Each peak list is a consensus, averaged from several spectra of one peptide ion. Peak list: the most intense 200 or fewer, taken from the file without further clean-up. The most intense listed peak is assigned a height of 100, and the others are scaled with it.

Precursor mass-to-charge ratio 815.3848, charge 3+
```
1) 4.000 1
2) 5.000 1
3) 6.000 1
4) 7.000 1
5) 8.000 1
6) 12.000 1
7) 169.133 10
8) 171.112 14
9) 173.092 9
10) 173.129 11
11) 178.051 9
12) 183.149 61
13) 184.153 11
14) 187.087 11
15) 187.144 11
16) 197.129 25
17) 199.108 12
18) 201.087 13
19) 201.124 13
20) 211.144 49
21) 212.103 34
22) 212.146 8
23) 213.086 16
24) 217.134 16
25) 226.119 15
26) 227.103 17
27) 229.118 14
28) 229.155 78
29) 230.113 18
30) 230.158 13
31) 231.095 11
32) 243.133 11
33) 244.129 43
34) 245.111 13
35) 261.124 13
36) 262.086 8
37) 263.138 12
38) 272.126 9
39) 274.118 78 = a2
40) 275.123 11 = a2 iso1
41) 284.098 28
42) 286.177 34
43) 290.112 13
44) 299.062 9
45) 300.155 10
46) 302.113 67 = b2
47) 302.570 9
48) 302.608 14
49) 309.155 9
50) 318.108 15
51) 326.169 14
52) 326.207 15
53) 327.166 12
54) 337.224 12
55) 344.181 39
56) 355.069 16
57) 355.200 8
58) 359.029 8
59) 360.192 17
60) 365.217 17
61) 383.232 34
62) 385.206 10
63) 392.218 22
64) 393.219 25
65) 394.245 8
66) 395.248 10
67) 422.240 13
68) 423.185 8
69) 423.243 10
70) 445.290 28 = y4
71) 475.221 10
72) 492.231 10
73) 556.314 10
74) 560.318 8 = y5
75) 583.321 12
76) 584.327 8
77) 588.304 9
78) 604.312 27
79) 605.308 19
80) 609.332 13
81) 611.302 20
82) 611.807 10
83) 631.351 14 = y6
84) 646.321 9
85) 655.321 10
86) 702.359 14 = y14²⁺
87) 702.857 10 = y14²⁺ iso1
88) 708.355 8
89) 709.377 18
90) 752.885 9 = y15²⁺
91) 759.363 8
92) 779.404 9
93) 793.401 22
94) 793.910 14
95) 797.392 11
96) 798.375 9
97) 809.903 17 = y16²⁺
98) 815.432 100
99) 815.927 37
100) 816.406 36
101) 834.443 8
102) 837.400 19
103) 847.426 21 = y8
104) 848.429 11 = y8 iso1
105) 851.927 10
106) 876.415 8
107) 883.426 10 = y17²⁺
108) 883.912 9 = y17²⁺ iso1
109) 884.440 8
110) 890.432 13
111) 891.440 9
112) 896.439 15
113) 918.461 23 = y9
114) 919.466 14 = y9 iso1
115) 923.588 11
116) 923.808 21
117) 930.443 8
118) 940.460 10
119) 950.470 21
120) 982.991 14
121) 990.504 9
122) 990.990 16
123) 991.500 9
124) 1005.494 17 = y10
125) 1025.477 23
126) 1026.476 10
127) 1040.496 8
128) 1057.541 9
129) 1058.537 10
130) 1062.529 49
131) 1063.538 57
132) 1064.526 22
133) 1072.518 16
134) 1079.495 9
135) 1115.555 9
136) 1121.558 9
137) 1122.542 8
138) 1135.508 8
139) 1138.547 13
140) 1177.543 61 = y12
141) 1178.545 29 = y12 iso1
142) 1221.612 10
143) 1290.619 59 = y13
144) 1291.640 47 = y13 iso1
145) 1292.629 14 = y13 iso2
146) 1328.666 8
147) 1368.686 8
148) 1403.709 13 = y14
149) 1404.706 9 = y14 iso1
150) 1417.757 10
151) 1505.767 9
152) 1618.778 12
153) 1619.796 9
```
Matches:
  DWYTLM(+15.99)NTIIN(+0.98)GSASEADAARK | 99%
Mods: oxidation on M6 and deamidation on N11; Source protein: Stringent starvation protein A (sspA, P0ACA3); Stretches of unproven order: D1-W2, Y3-L5, N11-G12, S15-E16, A19-K22

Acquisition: This sample is of Escherichia coli origin. Fragmentation was done with HCD.